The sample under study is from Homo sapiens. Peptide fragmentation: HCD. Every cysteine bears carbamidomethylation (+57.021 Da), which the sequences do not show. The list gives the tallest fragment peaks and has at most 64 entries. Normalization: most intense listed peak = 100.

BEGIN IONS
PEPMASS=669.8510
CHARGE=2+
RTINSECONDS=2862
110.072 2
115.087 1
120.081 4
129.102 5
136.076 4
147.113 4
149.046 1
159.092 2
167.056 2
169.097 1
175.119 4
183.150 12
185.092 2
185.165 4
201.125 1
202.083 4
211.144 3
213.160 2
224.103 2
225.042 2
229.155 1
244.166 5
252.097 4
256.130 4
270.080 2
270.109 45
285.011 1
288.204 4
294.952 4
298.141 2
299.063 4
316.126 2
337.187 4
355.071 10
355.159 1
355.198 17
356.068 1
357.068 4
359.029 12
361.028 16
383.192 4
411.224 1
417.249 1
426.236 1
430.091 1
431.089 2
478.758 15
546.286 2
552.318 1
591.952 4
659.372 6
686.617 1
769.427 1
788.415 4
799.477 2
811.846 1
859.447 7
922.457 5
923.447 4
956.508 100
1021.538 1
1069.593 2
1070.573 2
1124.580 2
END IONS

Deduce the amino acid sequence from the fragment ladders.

A precursor at m/z 669.8510 with charge 2+ means a neutral mass of 1337.687 Da.

The y-ion series, read from the C-terminus, with a start of 19.018 (water plus a proton):
y1 175.119: +156.101 = R
y2 288.204: +113.085 = L/I
y3 417.249: +129.045 = E
y4 546.286: +129.037 = E
y5 659.372: +113.086 = L/I
y6 788.415: +129.043 = E
y7 859.447: +71.032 = A
y8 956.508: +97.061 = P
y9 1069.593: +113.085 = L/I
Gap between the last y ion and the whole peptide (MH+): 269.10 = a gap, not read here

b ions: N-terminus first, starting mass one proton (1.007):
b? 270.109: +269.102 = a gap, not read here
b? 383.192: +113.083 = L/I
b? 922.457: +539.265 = a gap, not read here
Gap from the last b ion to MH+ - H2O: 398.23 = a gap, not read here

Result: [269.102 Da]LPAELEELR, incomplete where a mass is shown. Any L could be I.

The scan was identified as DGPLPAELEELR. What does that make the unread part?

DGP accounts for the 269.102 gap (calc. 269.101).
The whole peptide comes to 1337.683 Da, against 1337.687 measured.

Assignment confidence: almost certain, 99%
Fragment assignments:
  169.10 internal PA
  175.12 y1
  183.15 internal PL-CO
  211.14 internal PL
  252.10 b3-H2O
  270.11 b3
  288.20 y2
  298.14 internal PAE
  355.20 a4
  383.19 b4
  411.22 internal LPAE
  417.25 y3
  478.76 y8^2
  546.29 y4
  659.37 y5
  788.42 y6
  859.45 y7
  922.46 b9
  956.51 y8
  1069.59 y9